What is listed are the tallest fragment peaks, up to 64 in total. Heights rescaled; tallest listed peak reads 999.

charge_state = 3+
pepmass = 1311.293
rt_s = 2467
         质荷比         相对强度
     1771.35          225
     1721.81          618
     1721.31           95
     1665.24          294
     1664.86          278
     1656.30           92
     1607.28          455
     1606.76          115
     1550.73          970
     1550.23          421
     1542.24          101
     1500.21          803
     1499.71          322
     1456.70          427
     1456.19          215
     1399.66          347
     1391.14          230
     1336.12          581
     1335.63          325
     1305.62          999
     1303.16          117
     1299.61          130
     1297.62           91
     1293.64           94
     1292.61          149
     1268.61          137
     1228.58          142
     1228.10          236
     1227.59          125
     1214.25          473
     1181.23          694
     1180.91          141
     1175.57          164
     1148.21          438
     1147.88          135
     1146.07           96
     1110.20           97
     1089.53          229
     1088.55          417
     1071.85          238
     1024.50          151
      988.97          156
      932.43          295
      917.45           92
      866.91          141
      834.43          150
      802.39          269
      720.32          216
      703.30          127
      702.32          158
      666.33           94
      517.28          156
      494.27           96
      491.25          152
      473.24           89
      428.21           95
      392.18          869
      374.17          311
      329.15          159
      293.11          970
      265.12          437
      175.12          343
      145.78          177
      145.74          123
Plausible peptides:
1. EYVVNDLTSLQSEYDKAIMESNATNEELVEARDR 99%
Formula: C165H263N45O64S
Calculated monoisotopic mass: 3930.8429 Da
Explained intensity: 66%
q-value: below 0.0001
From protein: Chromosome partitioning protein ParA (Celly_2706, F0RAG0)
Species: Cellulophaga lytica
Neutral mass: 3930.857 Da
Order not fixed by the main ion series: E1-Y2, N5-D6, S12-E13, S21-A23, T24-E26, E27-E30, A31-D33
Peak annotations:
ion	m/z
y1	175.12
a2	265.12
b2	293.11
internal-VND	329.15
b3-H2O	374.17
b3	392.18
internal-VVND	428.21
b4-H2O	473.24
b4	491.25
y8^2+	494.27
y4	517.28
y11^2+	666.33
b6-H2O	702.32
b6-NH3	703.30
b6	720.32
y14^2+	802.39
y15^2+	866.91
y16^2+	932.43
y17^2+	988.97
y18^2+	1024.50
y19^2+	1088.55
y20^2+	1146.07
y21^2+	1227.59
y21^2+ isotope	1228.10
precursor-NH3^3+	1305.62
y23^2+	1335.63
y23^2+ isotope	1336.12
y24-NH3^2+	1391.14
y24^2+	1399.66
y25^2+	1456.19
y25^2+ isotope	1456.70
y26^2+	1499.71
y26^2+ isotope	1500.21
y27^2+	1550.23
y27^2+ isotope	1550.73
y28^2+	1606.76
y30^2+	1721.31

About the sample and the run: The study covers Cellulophaga lytica and Pseudosulfitobacter pseudonitzschiae. The sample: material: cells from agar colonies; medium: RMAR agar (1.2% agar). Proteins were cut into peptides with trypsin. Instrument = Orbitrap Exploris 480; fragmentation = HCD.